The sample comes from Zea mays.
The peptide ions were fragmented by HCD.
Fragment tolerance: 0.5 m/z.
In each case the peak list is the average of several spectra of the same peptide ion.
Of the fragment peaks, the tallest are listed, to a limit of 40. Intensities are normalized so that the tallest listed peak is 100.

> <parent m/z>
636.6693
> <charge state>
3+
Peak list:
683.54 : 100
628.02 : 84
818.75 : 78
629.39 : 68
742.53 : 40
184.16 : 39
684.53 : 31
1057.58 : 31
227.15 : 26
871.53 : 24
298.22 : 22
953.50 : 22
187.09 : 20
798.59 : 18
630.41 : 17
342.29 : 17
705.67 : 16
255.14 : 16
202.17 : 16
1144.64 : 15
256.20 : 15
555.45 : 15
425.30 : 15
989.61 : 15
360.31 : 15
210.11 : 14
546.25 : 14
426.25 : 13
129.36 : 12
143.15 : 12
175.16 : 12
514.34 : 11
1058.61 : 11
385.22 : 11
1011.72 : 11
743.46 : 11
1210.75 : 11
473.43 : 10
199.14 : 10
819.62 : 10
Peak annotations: 683.54 y6 | 818.75 y15(2+) | 184.16 b3-H2O | 684.53 y6 13C | 798.59 y7 | 705.67 y13(2+) | 255.14 b4-H2O | 202.17 b3 | 360.31 y3 | 546.25 y15(3+) | 385.22 b9(2+) | 1011.72 y9 | 1210.75 y11 | 473.43 y4
Proposed peptides:
1. GGSAPEAQAQNVDPLIGRK (almost certain, 99%)
PTMs: none
Monoisotopic mass: 1906.9861 Da
Backbone bonds with an ion: 10 of 18